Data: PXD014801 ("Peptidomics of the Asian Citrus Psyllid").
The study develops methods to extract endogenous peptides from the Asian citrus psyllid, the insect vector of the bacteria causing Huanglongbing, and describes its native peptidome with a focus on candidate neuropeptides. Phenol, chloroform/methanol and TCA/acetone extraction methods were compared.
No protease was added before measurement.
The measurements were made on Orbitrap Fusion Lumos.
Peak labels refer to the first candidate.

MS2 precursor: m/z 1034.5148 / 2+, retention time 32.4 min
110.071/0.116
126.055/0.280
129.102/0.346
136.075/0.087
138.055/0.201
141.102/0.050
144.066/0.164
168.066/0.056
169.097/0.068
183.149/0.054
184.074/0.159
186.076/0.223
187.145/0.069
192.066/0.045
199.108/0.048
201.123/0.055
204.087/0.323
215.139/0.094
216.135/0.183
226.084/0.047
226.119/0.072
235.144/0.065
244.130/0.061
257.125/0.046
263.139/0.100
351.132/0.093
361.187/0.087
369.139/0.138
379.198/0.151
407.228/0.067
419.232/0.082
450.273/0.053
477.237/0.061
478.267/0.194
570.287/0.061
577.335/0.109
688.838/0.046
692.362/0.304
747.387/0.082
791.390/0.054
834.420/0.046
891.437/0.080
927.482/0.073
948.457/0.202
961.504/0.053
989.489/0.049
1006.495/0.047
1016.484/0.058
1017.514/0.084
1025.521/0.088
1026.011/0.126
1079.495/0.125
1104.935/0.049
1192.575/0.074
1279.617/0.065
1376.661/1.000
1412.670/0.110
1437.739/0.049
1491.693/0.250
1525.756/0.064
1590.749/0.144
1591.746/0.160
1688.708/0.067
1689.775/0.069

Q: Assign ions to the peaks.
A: [(244.130, "y2"), (747.387, "y6"), (834.420, "y7"), (891.437, "y8"), (948.457, "y9"), (1079.495, "y10"), (1192.575, "y11"), (1279.617, "y12"), (1376.661, "y13"), (688.838, "y13 2+"), (1491.693, "y14"), (1590.749, "y15"), (216.135, "b2"), (379.198, "b3"), (478.267, "b4"), (577.335, "b5"), (692.362, "b6"), (791.390, "b15 2+"), (226.119, "y2-H2O"), (199.108, "b2-NH3"), (361.187, "b3-H2O"), (450.273, "a4"), (1025.521, "prec-H2O 2+"), (1026.011, "prec-NH3 2+"), (201.123, "internal-SL"), (235.144, "internal-YV-CO"), (263.139, "internal-YV"), (477.237, "internal-YVVD"), (136.075, "imm. Y"), (1591.746, "y15 isotope")]

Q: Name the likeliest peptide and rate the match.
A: SKYVVDPSLMGGSPYSRPQ [high]